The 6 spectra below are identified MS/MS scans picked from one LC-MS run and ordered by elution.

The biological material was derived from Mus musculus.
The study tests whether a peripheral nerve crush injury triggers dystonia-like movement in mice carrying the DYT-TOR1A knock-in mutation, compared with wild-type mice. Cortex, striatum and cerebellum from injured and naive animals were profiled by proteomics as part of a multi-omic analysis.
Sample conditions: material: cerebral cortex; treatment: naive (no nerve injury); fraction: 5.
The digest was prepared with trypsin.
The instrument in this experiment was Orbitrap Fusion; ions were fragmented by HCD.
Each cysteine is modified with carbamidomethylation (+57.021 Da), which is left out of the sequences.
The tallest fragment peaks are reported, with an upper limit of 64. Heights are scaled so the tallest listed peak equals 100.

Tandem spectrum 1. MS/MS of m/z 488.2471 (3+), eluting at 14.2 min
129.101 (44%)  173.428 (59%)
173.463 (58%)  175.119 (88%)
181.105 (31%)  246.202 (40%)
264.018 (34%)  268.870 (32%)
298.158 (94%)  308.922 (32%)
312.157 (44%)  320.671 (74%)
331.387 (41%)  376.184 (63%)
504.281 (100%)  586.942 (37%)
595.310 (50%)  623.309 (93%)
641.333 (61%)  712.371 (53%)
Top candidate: GSRGQHQAHSLER
Match probability: 0.90
Alternatives: none found
Mods: none; Residues whose order the peaks leave open: G1-H6, S10-E12
Identified fragments:
129.101 (44%) [n/a]  173.428 (59%) [n/a]
173.463 (58%) [n/a]  175.119 (88%) [y1]
181.105 (31%) [n/a]  246.202 (40%) [n/a]
264.018 (34%) [n/a]  268.870 (32%) [n/a]
298.158 (94%) [n/a]  308.922 (32%) [n/a]
312.157 (44%) [b6++]  320.671 (74%) [n/a]
331.387 (41%) [n/a]  376.184 (63%) [b7++]
504.281 (100%) [y4]  586.942 (37%) [n/a]
595.310 (50%) [a6]  623.309 (93%) [b6]
641.333 (61%) [y5]  712.371 (53%) [y6]

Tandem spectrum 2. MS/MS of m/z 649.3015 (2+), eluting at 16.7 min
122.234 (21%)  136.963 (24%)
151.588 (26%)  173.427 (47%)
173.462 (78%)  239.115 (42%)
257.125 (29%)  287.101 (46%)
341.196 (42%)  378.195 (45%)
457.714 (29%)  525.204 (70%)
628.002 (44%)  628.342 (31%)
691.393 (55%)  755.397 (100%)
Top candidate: QQGGGDPGLM(+15.99)HGK
Match probability: 0.90
Alternatives: none found
Mods: oxidation on M10; Residues whose order the peaks leave open: G3-D6, P7-M10, H11-K13
Identified fragments:
122.234 (21%) [n/a]  136.963 (24%) [n/a]
151.588 (26%) [n/a]  173.427 (47%) [n/a]
173.462 (78%) [n/a]  239.115 (42%) [b2-H2O]
257.125 (29%) [b2]  287.101 (46%) [int GGGD]
341.196 (42%) [y3]  378.195 (45%) [y7++]
457.714 (29%) [n/a]  525.204 (70%) [b6-H2O]
628.002 (44%) [n/a]  628.342 (31%) [n/a]
691.393 (55%) [y7-CH4SO]  755.397 (100%) [y7]

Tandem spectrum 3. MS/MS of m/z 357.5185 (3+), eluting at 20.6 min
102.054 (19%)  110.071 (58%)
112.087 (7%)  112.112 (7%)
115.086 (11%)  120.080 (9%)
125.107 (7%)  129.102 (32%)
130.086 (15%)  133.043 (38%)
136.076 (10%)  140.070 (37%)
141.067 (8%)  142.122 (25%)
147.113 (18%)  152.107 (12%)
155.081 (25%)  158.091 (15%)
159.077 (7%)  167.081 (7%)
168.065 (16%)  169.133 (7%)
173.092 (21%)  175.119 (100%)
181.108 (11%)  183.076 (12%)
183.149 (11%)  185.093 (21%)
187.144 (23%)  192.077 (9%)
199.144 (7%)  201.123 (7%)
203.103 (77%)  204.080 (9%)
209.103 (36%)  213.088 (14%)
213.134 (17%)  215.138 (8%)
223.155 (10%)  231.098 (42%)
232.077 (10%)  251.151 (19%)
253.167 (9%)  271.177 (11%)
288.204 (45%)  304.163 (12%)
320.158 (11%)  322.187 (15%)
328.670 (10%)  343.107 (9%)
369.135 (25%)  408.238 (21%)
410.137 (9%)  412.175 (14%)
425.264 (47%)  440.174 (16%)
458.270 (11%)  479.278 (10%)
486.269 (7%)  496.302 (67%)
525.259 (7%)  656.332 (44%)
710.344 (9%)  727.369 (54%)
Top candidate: LTEACAHLR
Match probability: 0.99
Alternatives: none found
Mods: only the fixed ones; Residues whose order the peaks leave open: L1-T2
Identified fragments:
102.054 (19%) [Imm-E]  110.071 (58%) [Imm-H]
112.087 (7%) [Imm-R-NH3]  112.112 (7%) [n/a]
115.086 (11%) [n/a]  120.080 (9%) [n/a]
125.107 (7%) [n/a]  129.102 (32%) [n/a]
130.086 (15%) [n/a]  133.043 (38%) [Imm-C(cam)]
136.076 (10%) [n/a]  140.070 (37%) [n/a]
141.067 (8%) [n/a]  142.122 (25%) [n/a]
147.113 (18%) [n/a]  152.107 (12%) [n/a]
155.081 (25%) [n/a]  158.091 (15%) [y1-NH3]
159.077 (7%) [n/a]  167.081 (7%) [n/a]
168.065 (16%) [n/a]  169.133 (7%) [n/a]
173.092 (21%) [n/a]  175.119 (100%) [y1]
181.108 (11%) [int AH-CO]  183.076 (12%) [n/a]
183.149 (11%) [n/a]  185.093 (21%) [n/a]
187.144 (23%) [a2]  192.077 (9%) [n/a]
199.144 (7%) [n/a]  201.123 (7%) [n/a]
203.103 (77%) [int TE-CO]  204.080 (9%) [int AC-CO]
209.103 (36%) [int AH]  213.088 (14%) [int TE-H2O]
213.134 (17%) [y3++]  215.138 (8%) [b2]
223.155 (10%) [int HL-CO]  231.098 (42%) [int TE]
232.077 (10%) [int AC]  251.151 (19%) [int HL]
253.167 (9%) [n/a]  271.177 (11%) [y2-NH3]
288.204 (45%) [y2]  304.163 (12%) [n/a]
320.158 (11%) [y5-NH3++]  322.187 (15%) [int AHL]
328.670 (10%) [y5++]  343.107 (9%) [n/a]
369.135 (25%) [int CAH]  408.238 (21%) [y3-NH3]
410.137 (9%) [n/a]  412.175 (14%) [n/a]
425.264 (47%) [y3]  440.174 (16%) [int ACAH]
458.270 (11%) [n/a]  479.278 (10%) [y4-NH3]
486.269 (7%) [n/a]  496.302 (67%) [y4]
525.259 (7%) [n/a]  656.332 (44%) [y5]
710.344 (9%) [y6-NH3]  727.369 (54%) [y6]

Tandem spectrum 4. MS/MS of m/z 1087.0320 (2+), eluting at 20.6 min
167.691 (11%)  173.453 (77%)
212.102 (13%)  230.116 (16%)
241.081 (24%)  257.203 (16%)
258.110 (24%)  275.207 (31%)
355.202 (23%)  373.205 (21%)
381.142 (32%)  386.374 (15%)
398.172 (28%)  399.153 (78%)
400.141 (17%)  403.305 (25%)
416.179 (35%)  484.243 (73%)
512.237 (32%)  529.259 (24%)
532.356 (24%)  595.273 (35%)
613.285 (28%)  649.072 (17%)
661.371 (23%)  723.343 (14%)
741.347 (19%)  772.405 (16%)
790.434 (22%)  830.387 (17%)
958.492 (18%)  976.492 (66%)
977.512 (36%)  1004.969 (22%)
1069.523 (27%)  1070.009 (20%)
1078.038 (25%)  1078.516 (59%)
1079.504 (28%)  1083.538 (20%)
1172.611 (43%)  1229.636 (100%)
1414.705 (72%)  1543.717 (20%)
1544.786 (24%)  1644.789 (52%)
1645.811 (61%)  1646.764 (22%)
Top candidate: QETGITEGQGPVGEEEEKKK
Match probability: 0.99
Alternatives: none found
Mods: none; Residues whose order the peaks leave open: Q1-E2, T3-G4, T6-E7, G8-Q9, P11-V12, G13-E14
Identified fragments:
167.691 (11%) [n/a]  173.453 (77%) [n/a]
212.102 (13%) [n/a]  230.116 (16%) [a2]
241.081 (24%) [b2-NH3]  257.203 (16%) [n/a]
258.110 (24%) [b2]  275.207 (31%) [y2]
355.202 (23%) [n/a]  373.205 (21%) [int TGIT]
381.142 (32%) [n/a]  386.374 (15%) [n/a]
398.172 (28%) [b4-H2O]  399.153 (78%) [b4-NH3]
400.141 (17%) [n/a]  403.305 (25%) [y3]
416.179 (35%) [b4]  484.243 (73%) [n/a]
512.237 (32%) [b5-NH3]  529.259 (24%) [b5]
532.356 (24%) [n/a]  595.273 (35%) [n/a]
613.285 (28%) [b6-NH3]  649.072 (17%) [n/a]
661.371 (23%) [n/a]  723.343 (14%) [n/a]
741.347 (19%) [b7-H2O]  772.405 (16%) [y6-H2O]
790.434 (22%) [y6]  830.387 (17%) [n/a]
958.492 (18%) [y18++]  976.492 (66%) [y8]
977.512 (36%) [n/a]  1004.969 (22%) [b19-H2O++]
1069.523 (27%) [n/a]  1070.009 (20%) [n/a]
1078.038 (25%) [parent-H2O++]  1078.516 (59%) [parent-NH3++]
1079.504 (28%) [n/a]  1083.538 (20%) [n/a]
1172.611 (43%) [y10]  1229.636 (100%) [y11]
1414.705 (72%) [y13]  1543.717 (20%) [n/a]
1544.786 (24%) [n/a]  1644.789 (52%) [y15]
1645.811 (61%) [n/a]  1646.764 (22%) [n/a]

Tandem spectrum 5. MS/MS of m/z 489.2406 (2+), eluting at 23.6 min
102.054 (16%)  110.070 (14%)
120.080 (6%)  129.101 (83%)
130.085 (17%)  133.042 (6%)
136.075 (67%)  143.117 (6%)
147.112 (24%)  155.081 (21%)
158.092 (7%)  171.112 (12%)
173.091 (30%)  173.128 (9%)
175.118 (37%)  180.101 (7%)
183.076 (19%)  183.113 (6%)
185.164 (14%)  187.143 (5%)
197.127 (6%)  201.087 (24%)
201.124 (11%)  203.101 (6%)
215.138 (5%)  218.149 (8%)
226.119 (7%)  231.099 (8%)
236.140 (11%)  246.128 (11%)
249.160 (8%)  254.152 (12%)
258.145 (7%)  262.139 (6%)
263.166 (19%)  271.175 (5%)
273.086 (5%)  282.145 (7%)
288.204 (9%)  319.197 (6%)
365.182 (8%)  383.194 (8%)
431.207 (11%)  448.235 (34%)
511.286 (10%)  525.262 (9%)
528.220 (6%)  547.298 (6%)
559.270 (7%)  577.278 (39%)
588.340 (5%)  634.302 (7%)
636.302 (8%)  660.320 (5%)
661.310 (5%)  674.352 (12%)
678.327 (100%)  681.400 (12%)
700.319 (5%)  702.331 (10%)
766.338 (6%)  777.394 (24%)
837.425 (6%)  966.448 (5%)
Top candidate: EAVTECLR
Match probability: 0.99
Alternatives: none found
Mods: only the fixed ones; Residues whose order the peaks leave open: E1-A2
Identified fragments:
102.054 (16%) [a1]  110.070 (14%) [n/a]
120.080 (6%) [n/a]  129.101 (83%) [n/a]
130.085 (17%) [n/a]  133.042 (6%) [Imm-C(cam)]
136.075 (67%) [n/a]  143.117 (6%) [int AV-CO]
147.112 (24%) [n/a]  155.081 (21%) [n/a]
158.092 (7%) [y1-NH3]  171.112 (12%) [int AV]
173.091 (30%) [a2]  173.128 (9%) [int VT-CO]
175.118 (37%) [y1]  180.101 (7%) [n/a]
183.076 (19%) [b2-H2O]  183.113 (6%) [int VT-H2O]
185.164 (14%) [n/a]  187.143 (5%) [n/a]
197.127 (6%) [n/a]  201.087 (24%) [b2]
201.124 (11%) [int VT]  203.101 (6%) [int TE-CO]
215.138 (5%) [n/a]  218.149 (8%) [n/a]
226.119 (7%) [n/a]  231.099 (8%) [int TE]
236.140 (11%) [n/a]  246.128 (11%) [n/a]
249.160 (8%) [n/a]  254.152 (12%) [n/a]
258.145 (7%) [n/a]  262.139 (6%) [n/a]
263.166 (19%) [n/a]  271.175 (5%) [y2-NH3]
273.086 (5%) [n/a]  282.145 (7%) [b3-H2O]
288.204 (9%) [y2]  319.197 (6%) [n/a]
365.182 (8%) [n/a]  383.194 (8%) [b4-H2O]
431.207 (11%) [y3-NH3]  448.235 (34%) [y3]
511.286 (10%) [n/a]  525.262 (9%) [n/a]
528.220 (6%) [n/a]  547.298 (6%) [n/a]
559.270 (7%) [y4-H2O]  577.278 (39%) [y4]
588.340 (5%) [n/a]  634.302 (7%) [n/a]
636.302 (8%) [n/a]  660.320 (5%) [y5-H2O]
661.310 (5%) [n/a]  674.352 (12%) [n/a]
678.327 (100%) [y5]  681.400 (12%) [n/a]
700.319 (5%) [n/a]  702.331 (10%) [n/a]
766.338 (6%) [n/a]  777.394 (24%) [y6]
837.425 (6%) [n/a]  966.448 (5%) [n/a]

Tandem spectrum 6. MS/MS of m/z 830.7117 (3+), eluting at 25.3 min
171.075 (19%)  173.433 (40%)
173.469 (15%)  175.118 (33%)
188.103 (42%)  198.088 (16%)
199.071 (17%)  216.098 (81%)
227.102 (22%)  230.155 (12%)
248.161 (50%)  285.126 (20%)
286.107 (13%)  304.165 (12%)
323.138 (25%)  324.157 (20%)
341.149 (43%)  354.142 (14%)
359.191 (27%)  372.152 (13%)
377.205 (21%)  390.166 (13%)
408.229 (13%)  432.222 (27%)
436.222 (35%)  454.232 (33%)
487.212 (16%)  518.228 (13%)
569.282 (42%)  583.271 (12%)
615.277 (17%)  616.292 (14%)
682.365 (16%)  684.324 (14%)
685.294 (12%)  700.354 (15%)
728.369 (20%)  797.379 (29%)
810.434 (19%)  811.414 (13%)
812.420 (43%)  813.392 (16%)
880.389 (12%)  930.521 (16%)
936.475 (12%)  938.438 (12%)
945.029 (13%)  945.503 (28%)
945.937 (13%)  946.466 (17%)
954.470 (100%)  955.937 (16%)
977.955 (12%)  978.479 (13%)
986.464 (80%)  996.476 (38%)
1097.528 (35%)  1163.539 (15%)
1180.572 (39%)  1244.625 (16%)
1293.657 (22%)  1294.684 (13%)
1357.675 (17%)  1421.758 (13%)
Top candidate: NTSSEPPEYQLM(+15.99)TGEQIHQER
Match probability: 0.99
Alternatives: none found
Mods: oxidation on M12; Residues whose order the peaks leave open: N1-T2, P6-Q10, L11-M12, G14-E15
Identified fragments:
171.075 (19%) [n/a]  173.433 (40%) [n/a]
173.469 (15%) [n/a]  175.118 (33%) [y1]
188.103 (42%) [a2]  198.088 (16%) [b2-H2O]
199.071 (17%) [b2-NH3]  216.098 (81%) [b2]
227.102 (22%) [n/a]  230.155 (12%) [n/a]
248.161 (50%) [n/a]  285.126 (20%) [n/a]
286.107 (13%) [b3-NH3]  304.165 (12%) [y2]
323.138 (25%) [n/a]  324.157 (20%) [int EPP]
341.149 (43%) [n/a]  354.142 (14%) [n/a]
359.191 (27%) [n/a]  372.152 (13%) [b4-H2O]
377.205 (21%) [n/a]  390.166 (13%) [b4]
408.229 (13%) [n/a]  432.222 (27%) [y3]
436.222 (35%) [n/a]  454.232 (33%) [n/a]
487.212 (16%) [n/a]  518.228 (13%) [int PEYQ]
569.282 (42%) [y4]  583.271 (12%) [n/a]
615.277 (17%) [int PPEYQ]  616.292 (14%) [n/a]
682.365 (16%) [y5]  684.324 (14%) [n/a]
685.294 (12%) [n/a]  700.354 (15%) [n/a]
728.369 (20%) [int PPEYQL]  797.379 (29%) [n/a]
810.434 (19%) [y6]  811.414 (13%) [n/a]
812.420 (43%) [n/a]  813.392 (16%) [n/a]
880.389 (12%) [n/a]  930.521 (16%) [n/a]
936.475 (12%) [n/a]  938.438 (12%) [n/a]
945.029 (13%) [n/a]  945.503 (28%) [n/a]
945.937 (13%) [n/a]  946.466 (17%) [n/a]
954.470 (100%) [y16-CH4SO++]  955.937 (16%) [n/a]
977.955 (12%) [y16-NH3++]  978.479 (13%) [y8-H2O]
986.464 (80%) [y16++]  996.476 (38%) [y8]
1097.528 (35%) [y9]  1163.539 (15%) [n/a]
1180.572 (39%) [y10-CH4SO]  1244.625 (16%) [n/a]
1293.657 (22%) [y11-CH4SO]  1294.684 (13%) [n/a]
1357.675 (17%) [y11]  1421.758 (13%) [n/a]